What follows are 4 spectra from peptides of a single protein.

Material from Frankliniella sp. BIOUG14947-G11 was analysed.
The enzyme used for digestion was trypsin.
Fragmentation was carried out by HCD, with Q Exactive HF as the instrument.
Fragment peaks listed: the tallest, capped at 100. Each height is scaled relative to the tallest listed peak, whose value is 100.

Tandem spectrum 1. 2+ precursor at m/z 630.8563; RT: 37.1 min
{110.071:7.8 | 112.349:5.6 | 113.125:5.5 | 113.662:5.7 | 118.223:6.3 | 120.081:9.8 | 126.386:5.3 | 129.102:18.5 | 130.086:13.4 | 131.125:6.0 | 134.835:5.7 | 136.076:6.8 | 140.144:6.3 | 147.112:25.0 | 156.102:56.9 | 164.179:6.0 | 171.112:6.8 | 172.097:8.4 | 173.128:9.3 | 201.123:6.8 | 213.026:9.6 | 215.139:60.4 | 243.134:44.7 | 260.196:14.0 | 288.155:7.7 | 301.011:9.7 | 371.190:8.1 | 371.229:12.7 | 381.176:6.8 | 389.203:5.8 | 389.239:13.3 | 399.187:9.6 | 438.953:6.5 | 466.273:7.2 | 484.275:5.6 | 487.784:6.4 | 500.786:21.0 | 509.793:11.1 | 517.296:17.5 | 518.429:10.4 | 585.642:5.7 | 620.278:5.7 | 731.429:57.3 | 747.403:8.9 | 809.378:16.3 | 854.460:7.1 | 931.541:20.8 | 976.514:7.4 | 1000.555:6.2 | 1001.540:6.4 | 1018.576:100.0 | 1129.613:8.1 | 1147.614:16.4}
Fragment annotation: [(147.112, "y1 +K"), (260.196, "y2 +L"), (389.239, "y3 +E"), (517.296, "y4 +Q"), (731.429, "y6 +TL"), (931.541, "y7 +K[+72.0211]"), (466.273, "y7(2+)"), (1018.576, "y8 +S"), (509.793, "y8(2+)"), (1147.614, "y9 +E"), (243.134, "b2 +LE"), (129.102, "y1-18"), (130.086, "y1-17"), (371.229, "y3-18"), (1000.555, "y8-18"), (1001.540, "y8-17"), (500.786, "y8-18(2+)"), (1129.613, "y9-18"), (854.460, "b7-18"), (215.139, "a2"), (288.155, "internal-SK[+72.0211]"), (371.190, "internal-LQE"), (389.203, "internal-SK[+72.0211]T"), (484.275, "internal-LQEL")]
Top candidate: LESK[+72.0211]TLQELK
P(correct): 0.90

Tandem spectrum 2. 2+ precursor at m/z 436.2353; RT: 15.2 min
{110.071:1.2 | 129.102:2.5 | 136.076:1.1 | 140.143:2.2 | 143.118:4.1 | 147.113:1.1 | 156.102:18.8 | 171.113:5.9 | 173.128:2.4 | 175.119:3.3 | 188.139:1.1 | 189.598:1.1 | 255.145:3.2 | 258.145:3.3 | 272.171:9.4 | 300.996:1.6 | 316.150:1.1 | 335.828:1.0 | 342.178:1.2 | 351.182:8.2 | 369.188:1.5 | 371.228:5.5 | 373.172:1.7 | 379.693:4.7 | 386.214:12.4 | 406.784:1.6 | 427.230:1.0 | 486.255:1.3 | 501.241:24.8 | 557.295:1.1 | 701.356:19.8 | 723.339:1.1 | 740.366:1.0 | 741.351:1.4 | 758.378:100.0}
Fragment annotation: [(175.119, "y1 +R"), (272.171, "y2 +P"), (386.214, "y3 +N"), (501.241, "y4 +D"), (701.356, "y5 +K[+72.0211]"), (351.182, "y5(2+)"), (758.378, "y6 +G"), (379.693, "y6(2+)"), (171.113, "b2 +IG"), (371.228, "b3 +K[+72.0211]"), (486.255, "b4 +D"), (255.145, "y2-17"), (369.188, "y3-17"), (342.178, "y5-18(2+)"), (740.366, "y6-18"), (741.351, "y6-17"), (143.118, "a2"), (427.230, "precursor-18(2+)"), (258.145, "internal-GK[+72.0211]"), (316.150, "internal-K[+72.0211]D"), (373.172, "internal-GK[+72.0211]D")]
Top candidate: IGK[+72.0211]DNPR
P(correct): 0.90

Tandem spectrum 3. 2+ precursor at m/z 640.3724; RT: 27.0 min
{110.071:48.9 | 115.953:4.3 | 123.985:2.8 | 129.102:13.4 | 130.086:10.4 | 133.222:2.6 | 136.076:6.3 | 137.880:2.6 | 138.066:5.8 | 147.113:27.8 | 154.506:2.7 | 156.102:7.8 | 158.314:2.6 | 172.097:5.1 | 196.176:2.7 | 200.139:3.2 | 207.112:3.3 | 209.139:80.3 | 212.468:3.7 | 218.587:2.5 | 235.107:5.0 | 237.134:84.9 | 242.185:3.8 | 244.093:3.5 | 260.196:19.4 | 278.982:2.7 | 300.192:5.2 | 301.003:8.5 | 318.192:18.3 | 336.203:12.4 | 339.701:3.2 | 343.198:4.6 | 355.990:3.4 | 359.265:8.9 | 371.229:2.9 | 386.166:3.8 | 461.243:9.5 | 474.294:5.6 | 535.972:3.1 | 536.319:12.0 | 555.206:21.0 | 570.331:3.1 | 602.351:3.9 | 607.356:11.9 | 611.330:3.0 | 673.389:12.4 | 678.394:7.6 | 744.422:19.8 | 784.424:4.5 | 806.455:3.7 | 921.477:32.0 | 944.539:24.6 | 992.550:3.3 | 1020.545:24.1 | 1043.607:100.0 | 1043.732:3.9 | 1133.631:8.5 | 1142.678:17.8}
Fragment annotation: [(147.113, "y1 +K"), (260.196, "y2 +L"), (359.265, "y3 +V"), (474.294, "y4 +D"), (602.351, "y5 +Q"), (673.389, "y6 +A"), (744.422, "y7 +A"), (944.539, "y8 +K[+72.0211]"), (1043.607, "y9 +V"), (1142.678, "y10 +V"), (237.134, "b2 +HV"), (336.203, "b3 +V"), (536.319, "b4 +K[+72.0211]"), (607.356, "b5 +A"), (678.394, "b6 +A"), (339.701, "b6(2+)"), (806.455, "b7 +Q"), (921.477, "b8 +D"), (461.243, "b8(2+)"), (1020.545, "b9 +V"), (1133.631, "b10 +L"), (129.102, "y1-18"), (130.086, "y1-17"), (242.185, "y2-18"), (318.192, "b3-18"), (209.139, "a2"), (992.550, "a9"), (244.093, "internal-QD"), (300.192, "internal-VK[+72.0211]"), (343.198, "internal-K[+72.0211]AA"), (371.229, "internal-VK[+72.0211]A"), (386.166, "internal-AAQD"), (110.071, "immonium H")]
Top candidate: HVVK[+72.0211]AAQDVLK
P(correct): 0.90

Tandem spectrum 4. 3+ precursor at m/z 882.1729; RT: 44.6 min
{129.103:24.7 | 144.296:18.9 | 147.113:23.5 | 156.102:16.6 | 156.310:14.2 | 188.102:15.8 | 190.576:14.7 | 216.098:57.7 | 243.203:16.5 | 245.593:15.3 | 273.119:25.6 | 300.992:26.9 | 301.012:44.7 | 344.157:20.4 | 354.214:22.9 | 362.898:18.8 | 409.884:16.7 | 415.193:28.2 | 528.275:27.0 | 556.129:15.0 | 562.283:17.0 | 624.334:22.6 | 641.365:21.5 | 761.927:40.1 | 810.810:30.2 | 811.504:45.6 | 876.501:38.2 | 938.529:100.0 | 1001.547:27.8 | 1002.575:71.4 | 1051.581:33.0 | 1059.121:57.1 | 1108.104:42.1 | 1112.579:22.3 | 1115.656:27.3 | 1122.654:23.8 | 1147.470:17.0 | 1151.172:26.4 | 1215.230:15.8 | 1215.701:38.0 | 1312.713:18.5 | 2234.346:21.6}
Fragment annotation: [(147.113, "y1 +K"), (811.504, "y8"), (1112.579, "y11 +DDA"), (1312.713, "y12 +K[+72.0211]"), (761.927, "y14(2+) +PL"), (938.529, "y17(2+) +PQK"), (1002.575, "y18(2+) +K"), (1059.121, "y19(2+) +L"), (1115.656, "y20(2+) +L"), (1151.172, "y21(2+) +A"), (1215.230, "y23(2+) +GA"), (216.098, "b2 +NT"), (273.119, "b3 +G"), (344.157, "b4 +A"), (415.193, "b5 +A"), (528.275, "b6 +L"), (641.365, "b7 +L"), (1122.654, "b11"), (1001.547, "b19(2+)"), (1108.104, "b21(2+) +VN"), (129.103, "y1-18"), (624.334, "b7-17"), (188.102, "a2"), (876.501, "precursor-17(3+)"), (354.214, "internal-KPQ")]
Top candidate: NTGAALLKPQKPLK[+72.0211]DDAPAVNLAVK
P(correct): 0.90

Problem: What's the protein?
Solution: transketolase (LOC113216888, A0A6J1TID0, Frankliniella occidentalis).

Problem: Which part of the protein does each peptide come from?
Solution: LESKTLQELK (7-16), NTGAALLKPQKPLKDDAPAVNLAVK (282-306), IGKDNPR (332-338), HVVKAAQDVLK (615-625).

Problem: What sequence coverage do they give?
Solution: 53/626 residues (8%).